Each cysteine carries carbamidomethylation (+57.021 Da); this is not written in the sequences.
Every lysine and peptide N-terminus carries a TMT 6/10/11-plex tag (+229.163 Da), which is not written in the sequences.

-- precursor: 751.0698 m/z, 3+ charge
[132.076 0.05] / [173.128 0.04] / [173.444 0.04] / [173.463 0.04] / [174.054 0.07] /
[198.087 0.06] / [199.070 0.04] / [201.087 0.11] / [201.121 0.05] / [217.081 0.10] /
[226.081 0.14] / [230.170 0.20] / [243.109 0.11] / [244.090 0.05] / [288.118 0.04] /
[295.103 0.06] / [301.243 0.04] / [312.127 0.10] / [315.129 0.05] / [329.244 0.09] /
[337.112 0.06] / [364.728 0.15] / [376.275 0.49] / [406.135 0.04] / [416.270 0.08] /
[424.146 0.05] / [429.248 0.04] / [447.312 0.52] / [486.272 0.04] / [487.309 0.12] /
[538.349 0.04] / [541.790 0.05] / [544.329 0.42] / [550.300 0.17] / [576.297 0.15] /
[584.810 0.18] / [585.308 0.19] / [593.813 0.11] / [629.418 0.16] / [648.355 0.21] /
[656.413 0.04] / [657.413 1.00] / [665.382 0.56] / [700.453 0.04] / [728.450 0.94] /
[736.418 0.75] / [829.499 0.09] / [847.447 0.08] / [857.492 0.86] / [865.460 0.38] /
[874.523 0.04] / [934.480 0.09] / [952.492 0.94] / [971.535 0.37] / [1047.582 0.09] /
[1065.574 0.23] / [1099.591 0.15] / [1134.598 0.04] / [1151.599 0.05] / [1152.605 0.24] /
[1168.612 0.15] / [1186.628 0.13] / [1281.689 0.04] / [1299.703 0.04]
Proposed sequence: VSAGLAENQSLSEAW(diox)AK (prob. 0.90)
Modified residues: dioxidation on W15 | Calculated mass: 2250.1898 Da | Mass error: -1.0 ppm | Share of listed intensity explained: 84% | Organism: Arabidopsis thaliana | Measured neutral mass: 2250.188 Da | Residues the ladder does not order: V1-S2
Ion assignments:
[132.076 0.05] ? / [173.128 0.04] int(SL-CO) / [173.444 0.04] ? / [173.463 0.04] ? / [174.054 0.07] ? /
[198.087 0.06] ? / [199.070 0.04] int(SE-H2O) / [201.087 0.11] int(AE) / [201.121 0.05] int(SL) / [217.081 0.10] int(SE) /
[226.081 0.14] int(EN-H2O) / [230.170 0.20] whole tag / [243.109 0.11] int(NQ) / [244.090 0.05] int(EN) / [288.118 0.04] int(SEA) /
[295.103 0.06] ? / [301.243 0.04] a1 / [312.127 0.10] ? / [315.129 0.05] int(AEN) / [329.244 0.09] ? /
[337.112 0.06] ? / [364.728 0.15] ? / [376.275 0.49] y1 / [406.135 0.04] ? / [416.270 0.08] b2 /
[424.146 0.05] ? / [429.248 0.04] ? / [447.312 0.52] y2 / [486.272 0.04] ? / [487.309 0.12] b3 /
[538.349 0.04] ? / [541.790 0.05] ? / [544.329 0.42] b4 / [550.300 0.17] ? / [576.297 0.15] ? /
[584.810 0.18] ? / [585.308 0.19] ? / [593.813 0.11] ? / [629.418 0.16] a5 / [648.355 0.21] y3-NH3 /
[656.413 0.04] ? / [657.413 1.00] b5 / [665.382 0.56] y3 / [700.453 0.04] a6 / [728.450 0.94] b6 /
[736.418 0.75] y4 / [829.499 0.09] a7 / [847.447 0.08] y5-H2O / [857.492 0.86] b7 / [865.460 0.38] y5 /
[874.523 0.04] ? / [934.480 0.09] y6-H2O / [952.492 0.94] y6 / [971.535 0.37] b8 / [1047.582 0.09] ? /
[1065.574 0.23] y7 / [1099.591 0.15] b9 / [1134.598 0.04] y8-H2O / [1151.599 0.05] ? / [1152.605 0.24] y8 /
[1168.612 0.15] b10-H2O / [1186.628 0.13] b10 / [1281.689 0.04] b11-H2O / [1299.703 0.04] b11

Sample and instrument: Organism(s): Arabidopsis thaliana. Experimental condition: material: seedling. Proteins were proteolysed with trypsin. Instrument used: Q Exactive. Fragmentation used: HCD.